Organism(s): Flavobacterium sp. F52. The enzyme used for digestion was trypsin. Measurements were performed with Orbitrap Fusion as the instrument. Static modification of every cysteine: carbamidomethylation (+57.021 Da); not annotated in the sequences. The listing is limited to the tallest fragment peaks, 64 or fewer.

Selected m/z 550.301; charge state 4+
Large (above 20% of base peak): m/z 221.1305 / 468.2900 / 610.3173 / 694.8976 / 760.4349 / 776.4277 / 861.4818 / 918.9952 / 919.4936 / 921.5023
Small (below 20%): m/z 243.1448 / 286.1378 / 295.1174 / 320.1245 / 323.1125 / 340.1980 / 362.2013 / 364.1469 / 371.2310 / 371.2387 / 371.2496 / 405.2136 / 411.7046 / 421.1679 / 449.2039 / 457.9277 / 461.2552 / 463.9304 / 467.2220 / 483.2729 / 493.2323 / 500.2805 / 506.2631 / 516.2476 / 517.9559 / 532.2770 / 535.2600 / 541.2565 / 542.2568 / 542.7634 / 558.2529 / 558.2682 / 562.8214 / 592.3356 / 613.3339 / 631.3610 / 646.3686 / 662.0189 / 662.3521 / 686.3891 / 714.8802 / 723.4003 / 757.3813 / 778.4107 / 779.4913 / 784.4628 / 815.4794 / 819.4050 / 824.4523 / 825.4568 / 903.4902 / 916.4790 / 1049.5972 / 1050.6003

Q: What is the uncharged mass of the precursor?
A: With 1.00728 as the proton mass, (m/z − 1.00728) × 4 = 2197.175 Da.

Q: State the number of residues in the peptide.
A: 19 amino acid residues.

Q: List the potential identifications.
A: ITFDGLYPNKKPTITFNTK
Probability correct: 0.99

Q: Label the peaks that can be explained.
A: y5 610.3173; y6 723.4003; y7 824.4523; y8 921.5023; y8^2 461.2552; y9 1049.5972; y11^2 646.3686; y12^2 694.8976; y13^2 776.4277; y13^3 517.9559; y15^2 861.4818; y17^3 662.0189; b16^2 918.9952; y8-H2O 903.4902; y12-NH3^2 686.3891; b5-H2O 516.2476; int. NK 243.1448; int. DGL 286.1378; int. FDG 320.1245; int. PNK 340.1980; int. TFD 364.1469; int. NKK 371.2387; int. TFDG 421.1679; int. DGLY 449.2039; int. PNKK 468.2900; y17^3 isotope 662.3521; b16^2 isotope 919.4936; y9 isotope 1050.6003

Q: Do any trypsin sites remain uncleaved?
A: 1 in total, after K10.

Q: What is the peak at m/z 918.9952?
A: That peak, m/z 918.9952, is b16^2: the first 16 residues (ITFDGLYPNKKPTITF), charge 2+.

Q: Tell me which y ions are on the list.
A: y5, y6, y7, y8, y9, y11, y12, y13, y15 and y17.

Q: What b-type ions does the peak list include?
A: b16.